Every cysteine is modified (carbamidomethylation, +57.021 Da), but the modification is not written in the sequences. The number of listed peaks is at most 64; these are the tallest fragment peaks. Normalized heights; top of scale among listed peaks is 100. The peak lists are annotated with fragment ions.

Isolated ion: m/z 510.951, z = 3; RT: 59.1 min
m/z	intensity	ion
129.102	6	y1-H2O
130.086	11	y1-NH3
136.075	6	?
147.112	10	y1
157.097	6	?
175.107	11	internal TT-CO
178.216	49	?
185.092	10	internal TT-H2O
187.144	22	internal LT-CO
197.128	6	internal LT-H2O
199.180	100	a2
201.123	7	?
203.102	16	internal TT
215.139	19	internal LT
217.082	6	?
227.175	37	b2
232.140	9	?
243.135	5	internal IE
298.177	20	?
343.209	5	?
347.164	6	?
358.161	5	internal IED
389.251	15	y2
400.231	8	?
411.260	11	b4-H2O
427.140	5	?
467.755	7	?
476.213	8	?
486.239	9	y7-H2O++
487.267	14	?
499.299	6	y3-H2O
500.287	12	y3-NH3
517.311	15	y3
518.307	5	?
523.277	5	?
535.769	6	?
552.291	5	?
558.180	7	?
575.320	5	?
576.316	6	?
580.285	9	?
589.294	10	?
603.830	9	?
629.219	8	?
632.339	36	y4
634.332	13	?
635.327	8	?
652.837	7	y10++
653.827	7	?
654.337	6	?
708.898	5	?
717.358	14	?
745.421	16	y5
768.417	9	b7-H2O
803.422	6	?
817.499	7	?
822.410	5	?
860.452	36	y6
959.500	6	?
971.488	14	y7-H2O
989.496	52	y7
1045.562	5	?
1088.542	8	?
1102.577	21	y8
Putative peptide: ILTTIEDLDQK(gg)K [99%]
Elemental formula: C66H115N17O24
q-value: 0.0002
From protein: Structural maintenance of chromosomes protein 2 (SMC2, O95347)
Residues: 1015-1026
Protein's organism: Homo sapiens
Neutral mass: 1529.831 Da

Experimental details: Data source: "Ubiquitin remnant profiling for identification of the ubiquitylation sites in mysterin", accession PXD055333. In terms of species, the sample is from Homo sapiens. Experimental condition: strain: HEK293T; material: cells; genotype: mysterin ATPase mutant (K2426A/K2775A) overexpression; extract: K-ε-GG ubiquitin remnant peptide enrichment. Protease used: trypsin. MS2 spectra: HCD, acquired on Orbitrap Fusion Lumos.